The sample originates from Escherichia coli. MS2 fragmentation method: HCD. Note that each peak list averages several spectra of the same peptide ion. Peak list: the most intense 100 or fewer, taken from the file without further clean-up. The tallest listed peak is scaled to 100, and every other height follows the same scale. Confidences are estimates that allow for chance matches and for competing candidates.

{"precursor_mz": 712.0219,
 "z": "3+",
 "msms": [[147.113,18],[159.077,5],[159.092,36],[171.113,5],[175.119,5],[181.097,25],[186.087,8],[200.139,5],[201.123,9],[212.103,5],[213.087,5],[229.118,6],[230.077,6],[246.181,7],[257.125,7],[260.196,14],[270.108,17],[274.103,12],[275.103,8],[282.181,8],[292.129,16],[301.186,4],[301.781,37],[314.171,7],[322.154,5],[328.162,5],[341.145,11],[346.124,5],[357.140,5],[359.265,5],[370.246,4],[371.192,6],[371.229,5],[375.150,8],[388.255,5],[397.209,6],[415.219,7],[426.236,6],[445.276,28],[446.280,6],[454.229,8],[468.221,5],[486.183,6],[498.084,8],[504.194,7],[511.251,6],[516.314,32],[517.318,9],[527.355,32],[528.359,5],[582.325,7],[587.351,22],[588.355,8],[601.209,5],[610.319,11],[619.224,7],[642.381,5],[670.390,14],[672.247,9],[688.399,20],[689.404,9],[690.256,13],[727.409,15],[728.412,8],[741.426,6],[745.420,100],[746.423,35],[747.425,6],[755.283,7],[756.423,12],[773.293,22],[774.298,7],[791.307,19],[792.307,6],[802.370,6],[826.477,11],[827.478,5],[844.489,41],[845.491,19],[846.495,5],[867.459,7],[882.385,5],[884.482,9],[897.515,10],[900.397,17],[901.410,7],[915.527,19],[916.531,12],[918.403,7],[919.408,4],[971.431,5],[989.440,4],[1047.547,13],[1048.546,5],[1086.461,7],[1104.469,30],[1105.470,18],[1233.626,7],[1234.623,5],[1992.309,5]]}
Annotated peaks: 147.113 is y_1 +K, 260.196 is y_2 +I, 388.255 is y_3 +Q, 445.276 is y_4 +G, 516.314 is y_5 +A, 587.351 is y_6 +A, 688.399 is y_7 +T, 745.420 is y_8 +G, 844.489 is y_9 +V, 915.527 is y_10 +A, 274.103 is b_3 +SGE, 375.150 is b_4 +T, 504.194 is b_5 +E, 619.224 is b_6 +D, 690.256 is b_7 +A, 791.307 is b_8 +T, 370.246 is y_3-H2O, 371.229 is y_3-NH3, 670.390 is y_7-H2O, 727.409 is y_8-H2O, 826.477 is y_9-H2O, 897.515 is y_10-H2O, 357.140 is b_4-H2O, 486.183 is b_5-H2O, 601.209 is b_6-H2O, 672.247 is b_7-H2O, 773.293 is b_8-H2O, 159.077 is int GT, 171.113 is int AV, 186.087 is int GQ, 201.123 is int I[Oxidation]A, 229.118 is int DL, 257.125 is int AGQ, 328.162 is int AAGQ, 346.124 is int TED, 371.192 is int ADLA, 446.280 is y_4 M+1, 517.318 is y_5 M+1, 588.355 is y_6 M+1, 689.404 is y_7 M+1, 728.412 is y_8-H2O M+1, 746.423 is y_8 M+1, 747.425 is y_8 M+2, 774.298 is b_8-H2O M+1, 792.307 is b_8 M+1, 827.478 is y_9-H2O M+1, 845.491 is y_9 M+1, 846.495 is y_9 M+2, 916.531 is y_10 M+1
First choice: SGETEDATI[Oxidation]ADLAVGTAAGQIK
Certainty: 99%
Close rivals: none found
PTMs: oxidation on I9
Elemental formula: C88H148N24O37
Explained intensity: 57%
Bonds covered: 16 of 21
From protein: Enolase (eno, P0A6P9)
Position in protein: 372-393